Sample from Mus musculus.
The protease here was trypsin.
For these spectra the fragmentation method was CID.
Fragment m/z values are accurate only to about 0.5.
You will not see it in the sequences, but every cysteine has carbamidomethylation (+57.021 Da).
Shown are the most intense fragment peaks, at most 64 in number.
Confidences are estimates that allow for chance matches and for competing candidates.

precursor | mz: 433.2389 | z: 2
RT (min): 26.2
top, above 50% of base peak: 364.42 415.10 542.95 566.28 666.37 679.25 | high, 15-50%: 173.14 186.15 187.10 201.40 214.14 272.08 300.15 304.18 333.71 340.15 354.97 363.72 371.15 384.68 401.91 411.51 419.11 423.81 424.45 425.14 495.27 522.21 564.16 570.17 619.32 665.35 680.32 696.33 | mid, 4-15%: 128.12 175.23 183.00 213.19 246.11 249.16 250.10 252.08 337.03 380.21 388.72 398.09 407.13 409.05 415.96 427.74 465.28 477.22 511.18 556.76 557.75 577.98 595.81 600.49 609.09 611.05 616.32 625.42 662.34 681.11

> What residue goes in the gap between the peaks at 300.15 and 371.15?
Gap: 71.00 | Match: alanine (A) | Residue mass: 71.04

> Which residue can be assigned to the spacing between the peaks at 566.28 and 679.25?
The residue mass of leucine or isoleucine (L/I) is 113.08, which matches the gap of 112.97.

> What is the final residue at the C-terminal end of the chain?
Lysine [K].

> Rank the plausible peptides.
- GELANEVK(+6.02)	0.95

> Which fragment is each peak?
187.10  b2+
252.08  y2+
272.08  a3+
300.15  b3+
340.15  y6++
371.15  b4+
424.45  parent-H2O++
477.22  y4-H2O+
495.27  y4+
566.28  y5+
662.34  y6-NH3+
679.25  y6+
696.33  b7-NH3+